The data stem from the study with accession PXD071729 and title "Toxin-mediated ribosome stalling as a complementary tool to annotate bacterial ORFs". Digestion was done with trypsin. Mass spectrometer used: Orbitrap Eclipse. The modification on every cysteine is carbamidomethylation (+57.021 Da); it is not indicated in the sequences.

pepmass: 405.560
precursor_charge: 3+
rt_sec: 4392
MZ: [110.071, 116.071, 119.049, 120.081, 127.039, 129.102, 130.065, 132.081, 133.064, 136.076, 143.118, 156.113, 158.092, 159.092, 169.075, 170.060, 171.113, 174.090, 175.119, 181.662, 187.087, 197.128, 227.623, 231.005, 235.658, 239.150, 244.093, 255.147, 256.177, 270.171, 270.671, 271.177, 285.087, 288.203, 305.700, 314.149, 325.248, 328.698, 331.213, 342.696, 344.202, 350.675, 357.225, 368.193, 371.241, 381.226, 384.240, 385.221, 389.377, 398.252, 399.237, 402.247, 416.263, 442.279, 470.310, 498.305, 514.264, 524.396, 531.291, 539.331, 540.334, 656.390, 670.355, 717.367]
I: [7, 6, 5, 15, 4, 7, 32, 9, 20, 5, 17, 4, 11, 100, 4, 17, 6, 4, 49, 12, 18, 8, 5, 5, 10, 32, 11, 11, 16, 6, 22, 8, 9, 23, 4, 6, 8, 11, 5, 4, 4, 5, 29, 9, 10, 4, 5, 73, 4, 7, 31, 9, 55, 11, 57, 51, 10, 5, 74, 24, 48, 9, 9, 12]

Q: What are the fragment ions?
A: 175.119 = y1+ | 288.203 = y2+ | 416.263 = y3+ | 531.291 = y4+ | 717.367 = y5+ | 256.177 = b2+ | 385.221 = b3+ | 498.305 = b4+ | 342.696 = b5++ | 158.092 = y1-NH3+ | 271.177 = y2-NH3+ | 398.252 = y3-H2O+ | 399.237 = y3-NH3+ | 514.264 = y4-NH3+ | 350.675 = y5-NH3++ | 239.150 = b2-NH3+ | 120.081 = b2-NH3++ | 368.193 = b3-NH3+ | 357.225 = a3+ | 470.310 = a4+ | 244.093 = DQ internal | 159.092 = imm(W)

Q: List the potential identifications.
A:
1. VREIWDQLR - 99%